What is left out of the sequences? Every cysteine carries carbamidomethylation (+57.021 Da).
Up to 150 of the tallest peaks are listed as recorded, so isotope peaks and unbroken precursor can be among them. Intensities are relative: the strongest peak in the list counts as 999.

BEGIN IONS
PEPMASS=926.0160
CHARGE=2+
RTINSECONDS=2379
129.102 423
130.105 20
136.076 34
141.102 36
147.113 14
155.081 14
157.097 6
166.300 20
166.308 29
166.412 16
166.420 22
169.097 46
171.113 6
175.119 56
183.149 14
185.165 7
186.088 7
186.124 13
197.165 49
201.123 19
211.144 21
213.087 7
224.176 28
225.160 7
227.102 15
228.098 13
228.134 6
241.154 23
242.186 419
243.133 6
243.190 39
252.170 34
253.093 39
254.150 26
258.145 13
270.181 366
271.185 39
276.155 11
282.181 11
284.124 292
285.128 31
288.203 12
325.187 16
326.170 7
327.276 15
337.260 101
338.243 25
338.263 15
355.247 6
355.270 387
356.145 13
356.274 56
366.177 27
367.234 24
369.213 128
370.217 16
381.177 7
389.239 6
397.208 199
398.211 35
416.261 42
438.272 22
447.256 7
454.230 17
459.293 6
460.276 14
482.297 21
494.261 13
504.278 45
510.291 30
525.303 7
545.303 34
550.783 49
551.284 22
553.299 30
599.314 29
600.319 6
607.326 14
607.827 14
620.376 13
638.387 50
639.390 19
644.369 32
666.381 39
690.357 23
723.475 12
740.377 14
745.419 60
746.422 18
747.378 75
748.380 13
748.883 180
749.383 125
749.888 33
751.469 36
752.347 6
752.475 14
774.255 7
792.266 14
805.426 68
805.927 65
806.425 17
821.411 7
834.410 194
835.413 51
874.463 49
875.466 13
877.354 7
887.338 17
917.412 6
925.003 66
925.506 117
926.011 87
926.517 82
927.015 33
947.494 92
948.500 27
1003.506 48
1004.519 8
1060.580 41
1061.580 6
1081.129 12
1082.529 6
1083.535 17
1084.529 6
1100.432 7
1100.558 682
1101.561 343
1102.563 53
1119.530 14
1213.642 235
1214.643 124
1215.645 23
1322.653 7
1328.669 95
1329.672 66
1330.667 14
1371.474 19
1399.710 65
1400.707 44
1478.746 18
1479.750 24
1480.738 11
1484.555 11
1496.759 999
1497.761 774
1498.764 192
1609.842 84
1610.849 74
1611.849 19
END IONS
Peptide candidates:
* IKIPADLPEETVEQIR, probability 99%
Modified residues: none; Elemental formula: C82H139N21O27; Calculated monoisotopic mass: 1850.0149 Da; Precursor mass error: +1.4 ppm; Matched intensity: 73%; Protein: D-alanine--D-alanine ligase (ddl, A3DGS7); Location: 280-295; Observed mass: 1850.017 Da; Residues the ladder does not order: I1-K2
Peak identities:
mz,ion
175.119,y1 +R
288.203,y2 +I
416.261,y3 +Q
545.303,y4 +E
644.369,y5 +V
745.419,y6 +T
874.463,y7 +E
1003.506,y8 +E
1100.558,y9 +P
550.783,y9(2+)
1213.642,y10 +L
607.326,y10(2+)
1328.669,y11 +D
1399.710,y12 +A
1496.759,y13 +P
748.883,y13(2+)
1609.842,y14 +I
805.426,y14(2+)
242.186,b2 +IK
355.270,b3 +I
638.387,b6 +PAD
751.469,b7 +L
1083.535,y9-17
1478.746,y13-18
224.176,b2-18
225.160,b2-17
337.260,b3-18
338.243,b3-17
620.376,b6-18
327.276,a3
723.475,a7
926.011,p(2+)
141.102,PA-28 internal
169.097,PA internal
183.149,IP-28 internal
201.123,TV internal
211.144,IP internal
227.102,PE internal
282.181,IPA internal
284.124,PAD internal
326.170,DLP internal
356.145,PEE internal
397.208,IPAD internal
494.261,PADLP internal
243.190,b2 M+1
285.128,PAD internal M+1
338.263,b3-18 M+1
356.274,b3 M+1
398.211,IPAD internal M+1
551.284,y9(2+) M+1
607.827,y10(2+) M+1
639.390,b6 M+1
746.422,y6 M+1
749.383,y13(2+) M+1
749.888,y13(2+) M+2
752.475,b7 M+1
805.927,y14(2+) M+1
806.425,y14(2+) M+2
875.466,y7 M+1
926.517,p(2+) M+1
927.015,p(2+) M+2
1084.529,y9-17 M+1
1101.561,y9 M+1
1102.563,y9 M+2
1214.643,y10 M+1
1215.645,y10 M+2
1329.672,y11 M+1
1330.667,y11 M+2
1400.707,y12 M+1
1479.750,y13-18 M+1
1497.761,y13 M+1
1498.764,y13 M+2
1610.849,y14 M+1
1611.849,y14 M+2

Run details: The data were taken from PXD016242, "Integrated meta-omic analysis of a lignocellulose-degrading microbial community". The enzyme used for digestion was trypsin. Fragmentation by HCD; spectra measured on Q Exactive.